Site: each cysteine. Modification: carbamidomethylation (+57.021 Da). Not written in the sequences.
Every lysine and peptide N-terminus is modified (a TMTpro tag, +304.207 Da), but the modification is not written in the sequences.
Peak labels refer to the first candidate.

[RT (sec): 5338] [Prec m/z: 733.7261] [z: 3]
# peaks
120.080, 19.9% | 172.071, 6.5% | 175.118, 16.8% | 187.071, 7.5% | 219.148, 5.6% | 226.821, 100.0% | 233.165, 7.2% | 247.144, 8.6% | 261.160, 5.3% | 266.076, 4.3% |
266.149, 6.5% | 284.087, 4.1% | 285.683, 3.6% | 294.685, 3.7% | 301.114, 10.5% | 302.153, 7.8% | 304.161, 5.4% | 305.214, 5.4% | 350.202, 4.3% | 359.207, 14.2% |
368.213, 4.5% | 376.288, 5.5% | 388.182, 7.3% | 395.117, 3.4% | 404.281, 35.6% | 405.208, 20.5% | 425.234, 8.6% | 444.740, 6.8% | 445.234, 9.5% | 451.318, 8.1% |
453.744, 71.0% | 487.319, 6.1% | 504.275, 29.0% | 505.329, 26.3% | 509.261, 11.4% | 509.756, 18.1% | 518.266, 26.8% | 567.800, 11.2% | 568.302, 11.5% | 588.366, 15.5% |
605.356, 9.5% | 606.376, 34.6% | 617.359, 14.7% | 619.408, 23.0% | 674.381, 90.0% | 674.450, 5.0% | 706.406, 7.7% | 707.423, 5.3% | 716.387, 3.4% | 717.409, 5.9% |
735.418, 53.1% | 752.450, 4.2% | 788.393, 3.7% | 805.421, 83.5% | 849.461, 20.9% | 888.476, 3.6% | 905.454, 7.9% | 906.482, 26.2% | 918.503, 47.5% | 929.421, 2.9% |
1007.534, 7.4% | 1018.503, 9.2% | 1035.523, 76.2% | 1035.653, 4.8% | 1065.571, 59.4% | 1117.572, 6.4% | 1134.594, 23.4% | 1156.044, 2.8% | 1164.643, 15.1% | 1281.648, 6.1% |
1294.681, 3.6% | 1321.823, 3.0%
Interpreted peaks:
175.12,y1 +R
304.16,y2 +E
405.21,y3 +T
504.28,y4 +V
617.36,y5 +L
674.38,y6 +G
805.42,y7 +M
918.50,y8 +L
1065.57,y9 +F
1164.64,y10 +V
404.28,b1 +V
505.33,b2 +T
606.38,b3 +T
735.42,b4 +E
849.46,b5 +N
906.48,b6 +G
1035.52,b7 +E
1134.59,b8 +V
388.18,y3-NH3
788.39,y7-NH3
487.32,b2-H2O
588.37,b3-H2O
717.41,b4-H2O
888.48,b6-H2O
1018.50,b7-NH3
1117.57,b8-NH3
376.29,a1
707.42,a4
1007.53,a7
172.07,NG internal
187.07,GE internal
219.15,VF-CO internal
233.17,FL-CO internal
247.14,VF internal
261.16,FL internal
301.11,ENG internal
302.15,LMG internal
120.08,F immonium
305.21,intact tag
Interpretation: VTTENGEVFLMGLVTER
Conf.: 99%
Also possible: nothing close
Modified residues: only the fixed ones
Error: -0.6 ppm
Bond coverage: 16 of 16
Neutral mass: 2198.156 Da

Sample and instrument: Proteins were digested with trypsin. Source instrument: Orbitrap Fusion Lumos.